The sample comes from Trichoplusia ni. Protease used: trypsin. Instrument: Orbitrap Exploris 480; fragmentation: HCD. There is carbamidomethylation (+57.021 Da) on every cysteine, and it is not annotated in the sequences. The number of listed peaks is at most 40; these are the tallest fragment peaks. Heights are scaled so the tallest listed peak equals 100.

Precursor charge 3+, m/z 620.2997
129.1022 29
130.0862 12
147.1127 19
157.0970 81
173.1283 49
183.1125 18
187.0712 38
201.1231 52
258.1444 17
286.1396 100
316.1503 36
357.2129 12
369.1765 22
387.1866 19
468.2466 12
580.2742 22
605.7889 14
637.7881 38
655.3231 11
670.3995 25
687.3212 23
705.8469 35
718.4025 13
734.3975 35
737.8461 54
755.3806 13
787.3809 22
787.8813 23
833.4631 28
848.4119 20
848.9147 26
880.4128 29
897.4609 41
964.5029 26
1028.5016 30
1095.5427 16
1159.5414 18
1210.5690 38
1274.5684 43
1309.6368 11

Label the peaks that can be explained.
  286.1396 b3
  157.0970 b2
  737.8461 y13++
  201.1231 VT internal
  173.1283 VT-CO internal
  1274.5684 y11
  897.4609 y8
  1210.5690 y11-CH4SO
  637.7881 y11++
  187.0712 GE internal
  316.1503 TVD internal
  734.3975 y7
  705.8469 y13-CH4SO++
  1028.5016 y9
  129.1022 a2
  880.4128 y16++
  833.4631 y8-CH4SO
  848.9147 y16-CH4SO++ isotope
  964.5029 y9-CH4SO
  670.3995 y7-CH4SO
  787.8813 y14++ isotope
  687.3212 y12++
  580.2742 y10++
  787.3809 y14++
  848.4119 y16-CH4SO++
  387.1866 GEVT internal
  147.1127 y1
  1159.5414 y10
  183.1125 VT-H2O internal
  258.1444 a3
  1095.5427 y10-CH4SO
  605.7889 y11-CH4SO++
  755.3806 y14-CH4SO++
  468.2466 b5-H2O
  130.0862 y1-NH3
  1309.6368 y12-CH4SO
  655.3231 y12-CH4SO++

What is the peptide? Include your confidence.
- VGEVTVDMMYGGM[+15.9949]RGIK (prob. 99%)